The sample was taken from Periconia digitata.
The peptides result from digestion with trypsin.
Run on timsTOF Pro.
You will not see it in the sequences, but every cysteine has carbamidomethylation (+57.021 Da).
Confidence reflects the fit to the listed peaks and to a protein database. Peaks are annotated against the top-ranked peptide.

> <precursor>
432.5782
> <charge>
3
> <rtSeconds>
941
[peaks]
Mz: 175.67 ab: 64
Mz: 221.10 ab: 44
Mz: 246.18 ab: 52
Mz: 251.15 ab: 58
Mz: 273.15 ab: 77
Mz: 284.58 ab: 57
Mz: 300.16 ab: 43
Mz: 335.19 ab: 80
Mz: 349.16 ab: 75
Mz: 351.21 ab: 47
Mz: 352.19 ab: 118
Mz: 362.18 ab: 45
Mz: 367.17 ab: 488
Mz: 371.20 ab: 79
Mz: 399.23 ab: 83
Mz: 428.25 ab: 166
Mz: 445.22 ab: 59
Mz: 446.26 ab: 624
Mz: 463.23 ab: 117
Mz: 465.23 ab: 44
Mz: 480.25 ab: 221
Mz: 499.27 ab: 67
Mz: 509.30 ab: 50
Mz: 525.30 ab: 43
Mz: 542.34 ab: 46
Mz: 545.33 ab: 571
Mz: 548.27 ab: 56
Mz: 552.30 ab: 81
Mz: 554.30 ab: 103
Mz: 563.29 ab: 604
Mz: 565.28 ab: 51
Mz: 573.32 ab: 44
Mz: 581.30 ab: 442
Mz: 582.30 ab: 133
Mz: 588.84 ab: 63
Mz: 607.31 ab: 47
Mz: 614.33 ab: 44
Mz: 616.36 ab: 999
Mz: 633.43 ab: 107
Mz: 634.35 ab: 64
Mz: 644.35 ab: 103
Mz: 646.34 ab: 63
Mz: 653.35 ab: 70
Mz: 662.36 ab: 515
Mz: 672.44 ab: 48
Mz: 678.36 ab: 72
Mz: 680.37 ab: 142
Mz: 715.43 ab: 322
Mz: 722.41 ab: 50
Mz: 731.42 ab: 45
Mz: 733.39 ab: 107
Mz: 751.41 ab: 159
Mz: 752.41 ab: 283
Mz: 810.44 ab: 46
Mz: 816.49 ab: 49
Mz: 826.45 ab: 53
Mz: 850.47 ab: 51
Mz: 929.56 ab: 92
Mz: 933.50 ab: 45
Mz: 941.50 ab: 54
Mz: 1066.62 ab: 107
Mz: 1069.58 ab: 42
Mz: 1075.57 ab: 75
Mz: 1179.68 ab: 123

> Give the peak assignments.
y2+ at 246.18 | internal-AVE at 300.16 | b3-H2O+ at 349.16 | internal-HLT at 352.19 | b3+ at 367.17 | y4-H2O+ at 428.25 | y4+ at 446.26 | b4-NH3+ at 463.23 | b4+ at 480.25 | y10-NH3++ at 525.30 | y5+ at 545.33 | b5-H2O+ at 563.29 | b5+ at 581.30 | y11-H2O++ at 588.84 | y6+ at 616.36 | b6-H2O+ at 662.36 | b6+ at 680.37 | y7+ at 715.43 | b7-H2O+ at 733.39 | b7+ at 751.41 | y8+ at 816.49 | b8+ at 850.47 | y9+ at 929.56 | y10+ at 1066.62

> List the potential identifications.
TQHLTVAVEAVK
ID confidence: confident, 99%
Also possible: n/a

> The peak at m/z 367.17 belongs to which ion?
The peak at m/z 367.17 is the ion b3+, which here means the first 3 residues (TQH), charge 1+.

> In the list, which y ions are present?
y2, y4, y5, y6, y7, y8, y9 and y10.

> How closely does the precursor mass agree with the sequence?
Error in ppm: -9.0 (calculated m/z 432.5821).

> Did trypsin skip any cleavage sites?
Missed sites: 0.